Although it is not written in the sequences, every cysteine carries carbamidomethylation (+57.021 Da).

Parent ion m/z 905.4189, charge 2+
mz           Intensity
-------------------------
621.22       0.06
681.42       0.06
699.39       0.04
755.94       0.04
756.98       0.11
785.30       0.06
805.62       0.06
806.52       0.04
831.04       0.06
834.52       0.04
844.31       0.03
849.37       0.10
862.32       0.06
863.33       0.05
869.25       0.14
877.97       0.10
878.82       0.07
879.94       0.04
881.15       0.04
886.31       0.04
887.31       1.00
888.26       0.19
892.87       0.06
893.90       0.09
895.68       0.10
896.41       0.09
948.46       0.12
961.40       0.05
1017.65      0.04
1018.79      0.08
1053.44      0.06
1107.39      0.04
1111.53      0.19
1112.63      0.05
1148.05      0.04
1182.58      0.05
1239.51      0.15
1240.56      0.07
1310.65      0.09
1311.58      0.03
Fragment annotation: 621.22 -> y5 | 849.37 -> y7 +DI | 948.46 -> y8 +V | 1111.53 -> y9 +Y | 1182.58 -> y10 +A | 1239.51 -> y11 +G | 1310.65 -> y12 +A | 699.39 -> b8 | 862.32 -> b9 +Y | 961.40 -> b10 +V | 681.42 -> b8-H2O | 844.31 -> b9-H2O | 896.41 -> parent-H2O^2 | 1112.63 -> y9 iso1 | 1240.56 -> y11 iso1 | 1311.58 -> y12 iso1
Sequences that fit: {"GALEEAGAYVDIEDMAR": "very high, 99%"}
Mods: none
Chemical formula: C76H120N20O29S
Theoretical neutral mass: 1808.8251 Da
Precursor error: -1.0 ppm
Share of listed intensity explained: 32%
Bond coverage: 7 of 16
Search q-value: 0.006
Protein: Phosphoenolpyruvate carboxylase 1 (Ppc1, P81831)
Measured neutral mass: 1808.823 Da

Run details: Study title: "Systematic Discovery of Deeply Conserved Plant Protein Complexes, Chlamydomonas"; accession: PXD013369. Source organism: Chlamydomonas reinhardtii. Co-fractionation mass spectrometry (CF-MS) of Chlamydomonas reinhardtii native protein extracts, used to find conserved plant protein complexes. Whole-organism extract of strain UTEX 90 was separated by size exclusion and by ion exchange chromatography. An attempted nuclear extract of the cell-wall-less strain UTEX 2337 was separated by size exclusion. Each fraction was analysed by LC-MS/MS. Sample conditions: run type: fraction series; strain: UTEX 2337 (cell wall-less); material: whole cells; extract: nuclear extract (CelLytic PN kit); method: size exclusion fractionation (BioSep-SEC-s4000), Orbitrap Fusion; fraction: 14. The proteins had been digested by trypsin. Fragments were measured at unit resolution, so match them within 0.5 m/z.